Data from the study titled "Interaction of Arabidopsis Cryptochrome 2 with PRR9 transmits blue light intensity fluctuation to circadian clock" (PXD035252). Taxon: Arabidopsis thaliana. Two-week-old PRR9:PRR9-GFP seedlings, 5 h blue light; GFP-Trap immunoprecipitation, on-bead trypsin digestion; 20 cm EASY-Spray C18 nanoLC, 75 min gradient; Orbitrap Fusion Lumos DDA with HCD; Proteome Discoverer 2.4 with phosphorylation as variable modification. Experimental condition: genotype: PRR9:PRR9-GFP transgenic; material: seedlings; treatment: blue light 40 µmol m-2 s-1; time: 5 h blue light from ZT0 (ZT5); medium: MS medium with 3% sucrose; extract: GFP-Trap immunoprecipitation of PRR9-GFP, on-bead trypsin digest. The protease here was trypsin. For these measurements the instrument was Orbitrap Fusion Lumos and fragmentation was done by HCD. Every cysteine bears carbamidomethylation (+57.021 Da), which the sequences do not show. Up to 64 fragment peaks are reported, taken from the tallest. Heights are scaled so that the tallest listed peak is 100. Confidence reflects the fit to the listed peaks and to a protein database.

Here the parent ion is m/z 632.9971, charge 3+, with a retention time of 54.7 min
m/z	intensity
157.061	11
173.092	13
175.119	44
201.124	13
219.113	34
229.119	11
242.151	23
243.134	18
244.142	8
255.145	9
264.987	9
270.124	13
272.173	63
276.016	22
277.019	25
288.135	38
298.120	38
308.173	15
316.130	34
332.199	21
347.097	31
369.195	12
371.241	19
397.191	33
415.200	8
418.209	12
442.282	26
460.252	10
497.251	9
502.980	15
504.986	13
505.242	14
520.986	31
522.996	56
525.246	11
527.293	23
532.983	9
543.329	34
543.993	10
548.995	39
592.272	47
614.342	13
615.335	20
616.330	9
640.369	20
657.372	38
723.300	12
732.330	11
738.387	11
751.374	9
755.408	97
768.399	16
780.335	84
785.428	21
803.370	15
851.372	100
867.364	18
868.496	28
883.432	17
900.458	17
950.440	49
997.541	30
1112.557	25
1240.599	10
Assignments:
ion	m/z
y1 +R	175.119
y2 +P	272.173
y3 +V	371.241
y4 +A	442.282
y5 +T	543.329
y6 +N	657.372
y7 +Q	785.428
y8 +D	900.458
b4	527.293
b5 +I	640.369
b6 +D	755.408
b7 +L	868.496
b8 +E	997.541
b9 +D	1112.557
b10 +Q	1240.599
y2-NH3	255.145
y7-NH3	768.399
y8-NH3	883.432
b6-NH3	738.387
b6-H2O^2	369.195
Rank 1: LRQEIDLEDQNTAVPR
Match probability: 99%
Modifications: none
Error: -0.3 ppm
Backbone bonds with an ion: 12 of 15